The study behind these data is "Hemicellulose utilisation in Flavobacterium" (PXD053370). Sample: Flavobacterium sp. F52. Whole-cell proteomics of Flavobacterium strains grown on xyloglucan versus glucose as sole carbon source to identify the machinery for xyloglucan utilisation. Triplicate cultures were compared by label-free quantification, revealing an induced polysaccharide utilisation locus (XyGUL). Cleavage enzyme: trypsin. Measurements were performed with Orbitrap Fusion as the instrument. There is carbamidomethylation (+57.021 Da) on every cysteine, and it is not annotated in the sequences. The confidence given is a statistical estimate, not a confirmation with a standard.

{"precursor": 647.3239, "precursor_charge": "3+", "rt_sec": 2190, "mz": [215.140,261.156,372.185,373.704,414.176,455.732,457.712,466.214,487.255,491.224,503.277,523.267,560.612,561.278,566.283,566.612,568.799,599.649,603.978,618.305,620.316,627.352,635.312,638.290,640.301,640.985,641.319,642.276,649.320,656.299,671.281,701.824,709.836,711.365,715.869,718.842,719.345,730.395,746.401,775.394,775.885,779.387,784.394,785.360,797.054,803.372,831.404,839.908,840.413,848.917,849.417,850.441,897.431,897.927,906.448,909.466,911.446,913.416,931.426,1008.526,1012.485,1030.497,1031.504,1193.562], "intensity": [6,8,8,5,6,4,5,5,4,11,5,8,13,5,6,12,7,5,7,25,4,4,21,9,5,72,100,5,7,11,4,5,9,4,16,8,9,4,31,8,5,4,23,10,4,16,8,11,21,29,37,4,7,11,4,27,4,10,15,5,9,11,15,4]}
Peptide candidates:
1) EIEHFFQVYKDLENK with an M+1 precursor (confidence 90%)
Formula: C90H131N21O27
Intensity explained: 83%
Cleavages seen: 13 of 14
Measured neutral mass: 1938.950 Da (M+1 peak)
Marked peaks: precursor-NH3+++ (641.319), precursor-H2O+++ (640.985), y13++ isotope (849.417), y6 (746.401), y13++ (848.917), y7 (909.466), y5 (618.305), y12++ (784.394), y13-NH3++ (840.413), b6 (803.372), y11++ (715.869), b7 (931.426), b8 isotope (1031.504), y13+++ isotope (566.612), b5 (656.299), b8 (1030.497), b4-H2O (491.224), b13++ (839.908), b6-H2O (785.360), b7-H2O (913.416), b8-H2O (1012.485), b11-H2O++ (709.836), b5-H2O (638.290), b11++ isotope (719.345), y3-H2O (372.185), y12+++ (523.267), b12++ (775.394), b13-NH3++ (831.404), b11++ (718.842), y2 (261.156), y14+++ (603.978), y9++ (568.799), a2 (215.140), y13+++ (566.283), int EHF (414.176), y4 (503.277), b7-NH3++ (457.712), y12-NH3++ (775.885), y8 (1008.526), y6++ (373.704), b7++ (466.214), b9 (1193.562)